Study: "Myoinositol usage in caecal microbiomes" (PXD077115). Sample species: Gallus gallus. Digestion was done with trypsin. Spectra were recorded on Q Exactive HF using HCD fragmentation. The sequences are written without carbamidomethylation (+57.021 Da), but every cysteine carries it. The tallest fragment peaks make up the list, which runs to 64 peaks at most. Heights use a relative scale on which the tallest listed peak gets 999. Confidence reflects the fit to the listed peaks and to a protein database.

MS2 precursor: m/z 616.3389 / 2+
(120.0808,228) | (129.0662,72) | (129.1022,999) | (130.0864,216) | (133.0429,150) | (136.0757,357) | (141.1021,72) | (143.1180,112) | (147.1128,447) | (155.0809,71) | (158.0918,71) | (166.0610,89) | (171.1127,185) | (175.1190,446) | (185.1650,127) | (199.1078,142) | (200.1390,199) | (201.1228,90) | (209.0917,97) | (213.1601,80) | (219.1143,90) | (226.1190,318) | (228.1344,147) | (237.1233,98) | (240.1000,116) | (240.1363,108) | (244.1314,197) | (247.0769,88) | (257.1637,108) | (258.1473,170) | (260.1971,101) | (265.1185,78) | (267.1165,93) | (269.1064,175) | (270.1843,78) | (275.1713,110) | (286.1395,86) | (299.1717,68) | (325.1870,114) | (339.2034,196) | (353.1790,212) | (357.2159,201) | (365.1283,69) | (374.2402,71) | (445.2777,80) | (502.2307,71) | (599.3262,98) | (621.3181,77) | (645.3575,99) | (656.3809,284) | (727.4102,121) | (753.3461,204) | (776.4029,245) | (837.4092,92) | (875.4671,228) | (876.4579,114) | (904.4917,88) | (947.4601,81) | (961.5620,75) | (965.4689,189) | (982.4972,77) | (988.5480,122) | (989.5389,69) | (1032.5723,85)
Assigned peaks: 129.1022 is y1-H2O, 130.0864 is y1-NH3, 147.1128 is y1, 226.1190 is b2-H2O, 244.1314 is b2, 257.1637 is y2-H2O, 258.1473 is y2-NH3, 275.1713 is y2, 299.1717 is int. AVQ, 339.2034 is b3-H2O, 357.2159 is b3, 374.2402 is y3, 445.2777 is y4, 645.3575 is y6, 776.4029 is y7, 875.4671 is y8, 988.5480 is y9
Match: DKLVMAEAVQK
Assignment confidence: 99%
Lower-ranked matches: n/a
Mods: none | Formula: C53H94N14O17S | Mass error: -0.8 ppm | Share of listed intensity explained: 39% | Protein match: Unconventional myosin-Ia (MYO1A, P47807) | Residues: 894-904 | Observed mass: 1230.663 Da | Order taken from the database: D1-K2, A6-E7